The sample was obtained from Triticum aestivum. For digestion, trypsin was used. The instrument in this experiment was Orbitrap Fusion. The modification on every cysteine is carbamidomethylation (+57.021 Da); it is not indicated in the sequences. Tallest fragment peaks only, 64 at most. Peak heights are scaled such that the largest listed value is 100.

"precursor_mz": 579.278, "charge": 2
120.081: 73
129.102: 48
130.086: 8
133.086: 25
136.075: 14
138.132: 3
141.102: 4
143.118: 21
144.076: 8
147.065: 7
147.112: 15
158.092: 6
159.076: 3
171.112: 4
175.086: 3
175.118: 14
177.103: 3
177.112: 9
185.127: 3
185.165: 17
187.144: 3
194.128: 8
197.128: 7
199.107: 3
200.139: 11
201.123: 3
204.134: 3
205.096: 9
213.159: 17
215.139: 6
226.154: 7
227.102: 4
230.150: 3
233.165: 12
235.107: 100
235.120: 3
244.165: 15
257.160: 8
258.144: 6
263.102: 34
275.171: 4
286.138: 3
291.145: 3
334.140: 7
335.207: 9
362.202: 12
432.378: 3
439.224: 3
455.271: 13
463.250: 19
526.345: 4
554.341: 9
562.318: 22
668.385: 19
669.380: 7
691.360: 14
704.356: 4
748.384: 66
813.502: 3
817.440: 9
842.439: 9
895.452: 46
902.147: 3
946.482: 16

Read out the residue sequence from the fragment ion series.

Neutral mass 1156.541 Da (precursor m/z 579.278, 2+).

In the y series, reading runs from the C-terminus and begins at water plus a proton (19.018):
y1 147.112: +128.094 = K
y? 275.171: +128.059 = a mass that would fit Q, or A + G
y? 362.202: +87.031 = S
y? 463.250: +101.048 = T
y? 562.318: +99.068 = V
y? 691.360: +129.042 = E
y? 748.384: +57.024 = G
y? 895.452: +147.068 = F
Subtracting the last y ion from MH+: 262.10 = a mass that would fit D + F, or M + M

These steps get as far as <gap 262.10>FGEVTS<gap 128.059>K, leaving the gaps open.

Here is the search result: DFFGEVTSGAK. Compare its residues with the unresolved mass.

262.10 = DF (calculated 262.095)
128.059 = GA (calculated 128.059)
The peptide's calculated mass is 1156.540 Da.

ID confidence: confident
Annotated peaks: 120.08 = Imm-F, 129.10 = y1-H2O, 130.09 = y1-NH3, 147.11 = y1, 177.10 = int(FG-CO), 200.14 = y2-H2O, 201.12 = y2-NH3, 205.10 = int(FG), 235.11 = a2, 257.16 = y3-H2O, 258.14 = y3-NH3, 263.10 = b2, 275.17 = y3, 286.14 = int(GEV), 334.14 = int(FGE), 362.20 = y4, 439.22 = y9-H2O^2+, 463.25 = y5, 562.32 = y6, 691.36 = y7, 748.38 = y8, 895.45 = y9